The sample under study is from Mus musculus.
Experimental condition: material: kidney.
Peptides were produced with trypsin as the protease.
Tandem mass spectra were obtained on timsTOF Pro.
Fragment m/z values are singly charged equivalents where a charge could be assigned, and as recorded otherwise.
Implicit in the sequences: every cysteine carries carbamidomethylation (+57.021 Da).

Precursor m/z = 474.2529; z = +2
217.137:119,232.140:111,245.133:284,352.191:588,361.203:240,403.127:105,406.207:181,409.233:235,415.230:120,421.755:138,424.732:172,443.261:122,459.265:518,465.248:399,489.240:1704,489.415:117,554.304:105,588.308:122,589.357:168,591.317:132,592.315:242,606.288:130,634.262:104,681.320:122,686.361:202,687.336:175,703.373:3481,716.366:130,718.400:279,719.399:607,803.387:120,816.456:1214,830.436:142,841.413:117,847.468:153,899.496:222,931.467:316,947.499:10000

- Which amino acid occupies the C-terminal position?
  It is arginine (R).

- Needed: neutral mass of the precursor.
  Applying (m/z − 1.00728) × 2 yields 946.491 Da.

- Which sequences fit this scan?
  MLK(hib)EQGR
Chance of being right: 0.90
Other candidates: none close

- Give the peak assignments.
  217.137 a(2)
232.140 y(2)
245.133 b(2)
352.191 y(5)++
459.265 b(3)
465.248 precursor-H2O++
489.240 y(4)
588.308 b(4)
703.373 y(5)
716.366 b(5)
816.456 y(6)
947.499 precursor

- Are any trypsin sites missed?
  The peptide contains none.

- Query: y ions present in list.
  y2, y4, y5 and y6.

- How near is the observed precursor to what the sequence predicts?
  The error is +0.7 ppm relative to the theoretical m/z of 474.2526.

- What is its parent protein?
  Isoleucine--tRNA ligase, cytoplasmic (Iars1, Q8BU30), residues 380 to 386.